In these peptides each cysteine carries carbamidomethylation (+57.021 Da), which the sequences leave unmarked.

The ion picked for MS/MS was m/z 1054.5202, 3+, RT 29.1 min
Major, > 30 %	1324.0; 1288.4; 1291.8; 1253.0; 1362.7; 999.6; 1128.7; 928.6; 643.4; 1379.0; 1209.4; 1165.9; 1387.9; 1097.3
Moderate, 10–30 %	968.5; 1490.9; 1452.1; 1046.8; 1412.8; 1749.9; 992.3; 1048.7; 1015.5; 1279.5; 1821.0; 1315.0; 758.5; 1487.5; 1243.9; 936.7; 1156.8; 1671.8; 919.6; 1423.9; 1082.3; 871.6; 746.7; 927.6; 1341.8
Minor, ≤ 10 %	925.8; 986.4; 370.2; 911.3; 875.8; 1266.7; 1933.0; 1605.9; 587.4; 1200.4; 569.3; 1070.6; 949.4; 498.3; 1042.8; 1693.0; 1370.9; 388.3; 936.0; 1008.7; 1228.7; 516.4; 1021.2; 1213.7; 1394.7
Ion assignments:
ion	m/z
y27^2+	1324.0
y26^2+	1288.4
y12	1291.8
y25^2+	1253.0
y13	1362.7
y10	999.6
y11	1128.7
y9	928.6
y6	643.4
y24^2+	1209.4
y23^2+	1165.9
y28^2+	1387.9
y22^2+	1097.3
y30^3+	968.5
y14	1490.9
y30^2+	1452.1
y21^2+	1046.8
b16	1412.8
y17	1749.9
parent-H2O^3+	1048.7
y18	1821.0
y7	758.5
y31^2+	1487.5
y25-H2O^2+	1243.9
y23-H2O^2+	1156.8
b19	1671.8
b23^2+	1082.3
y8	871.6
b15	1341.8
y28^3+ or b30^3+	925.8
b5-H2O or y3-NH3	370.2
y18^2+	911.3
y17^2+	875.8
y15	1605.9
b7	587.4
y24-H2O^2+	1200.4
b7-H2O	569.3
b12	1070.6
y29^3+	949.4
b6-H2O or y5-NH3	498.3
y16	1693.0
b5	388.3
b21^2+	936.0
b22-H2O^2+	1008.7
b14	1228.7
b6	516.4
y32^3+	1021.2
b16-H2O	1394.7
Assignment: TSAGAQAASSHTGTLAGSDKAYEAGLDQAGVIR
Est. probability: 99%
Other possibilities: none
Elemental formula: C131H213N41O50
Error: +0.1 ppm
Backbone bonds with an ion: 26 of 32
Order not fixed by the main ion series: G13-T14, Q28-R33

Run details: Experimental condition: run type: fraction series; organism: Candidatus Nanohaloarchaeum antarcticus with Halorubrum lacusprofundi (enrichment co-culture); material: cells (whole cell protein extract); extract: SDS-PAGE gel slice, in-gel trypsin digest; fraction: gel slice 95-175 kDa. Digested with trypsin. Spectra from Orbitrap Fusion Lumos. Low-resolution MS/MS; allow 0.5 m/z on fragment masses.